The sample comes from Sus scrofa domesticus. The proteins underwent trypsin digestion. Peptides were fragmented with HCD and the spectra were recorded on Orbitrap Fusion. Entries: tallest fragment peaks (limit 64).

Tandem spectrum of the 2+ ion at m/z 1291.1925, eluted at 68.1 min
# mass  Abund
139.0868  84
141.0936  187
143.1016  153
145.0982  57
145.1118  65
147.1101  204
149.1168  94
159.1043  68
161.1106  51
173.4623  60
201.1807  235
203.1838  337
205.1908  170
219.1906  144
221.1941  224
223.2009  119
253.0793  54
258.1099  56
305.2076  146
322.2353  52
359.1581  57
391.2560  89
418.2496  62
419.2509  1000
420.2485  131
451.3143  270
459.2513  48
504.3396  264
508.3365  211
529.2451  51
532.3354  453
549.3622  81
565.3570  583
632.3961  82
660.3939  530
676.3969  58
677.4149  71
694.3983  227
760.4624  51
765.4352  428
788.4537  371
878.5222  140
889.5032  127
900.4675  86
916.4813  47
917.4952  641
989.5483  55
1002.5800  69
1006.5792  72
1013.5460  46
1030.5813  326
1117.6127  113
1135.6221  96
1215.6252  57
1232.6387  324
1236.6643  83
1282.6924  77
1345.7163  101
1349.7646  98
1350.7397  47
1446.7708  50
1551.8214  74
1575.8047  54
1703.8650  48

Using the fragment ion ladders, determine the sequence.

A precursor at m/z 1291.1925 with charge 2+ means a neutral mass of 2580.370 Da.

For the y series, read from the C-terminus and start from water plus a proton (19.018):
y1 451.3143: +432.2965 = K(+304.21)
y2 508.3365: +57.0222 = G
y3 565.3570: +57.0205 = G
y4 694.3983: +129.0413 = E
y5 765.4352: +71.0369 = A
y6 878.5222: +113.0870 = L/I
y7 1006.5792: +128.0570 = Q
y8 1135.6221: +129.0429 = E
y9 1236.6643: +101.0422 = T
y10 1349.7646: +113.1003 = L/I
y12 1551.8214: +202.0568 = a mass that would fit D + S
Final y -> MH+: 1029.56 = a gap, left open

b ladder (N-terminus first), start = proton (1.007):
b1 419.2509: +418.2436 = N with the terminal +304.21
b2 532.3354: +113.0845 = L/I
b3 660.3939: +128.0585 = Q
b4 788.4537: +128.0598 = Q
b5 917.4952: +129.0415 = E
b6 1030.5813: +113.0861 = L/I
b7 1117.6127: +87.0314 = S
b8 1232.6387: +115.0260 = D
b9 1345.7163: +113.0776 = L/I
b10 1446.7708: +101.0545 = T
b11 1575.8047: +129.0339 = E
b12 1703.8650: +128.0603 = Q

Calculated mass 2580.386 Da; matched peptide (itraq8)-NLQQEISDLTEQIAEGGK(itraq8). Note that the steps do not separate L from I.

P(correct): 99%
Peaks accounted for:
- a1+, 391.2560
- b1+, 419.2509
- y1+, 451.3143
- a2+, 504.3396
- y2+, 508.3365
- b2+, 532.3354
- y3+, 565.3570
- a3+, 632.3961
- b3+, 660.3939
- y4-H2O+, 676.3969
- y4+, 694.3983
- a4+, 760.4624
- y5+, 765.4352
- b4+, 788.4537
- y6+, 878.5222
- a5+, 889.5032
- b5-NH3+, 900.4675
- b5+, 917.4952
- y7-NH3+, 989.5483
- a6+, 1002.5800
- y7+, 1006.5792
- b6-NH3+, 1013.5460
- b6+, 1030.5813
- b7+, 1117.6127
- y8+, 1135.6221
- b8+, 1232.6387
- y9+, 1236.6643
- precursor-NH3++, 1282.6924
- b9+, 1345.7163
- y10+, 1349.7646
- b10+, 1446.7708
- y12+, 1551.8214
- b11+, 1575.8047
- b12+, 1703.8650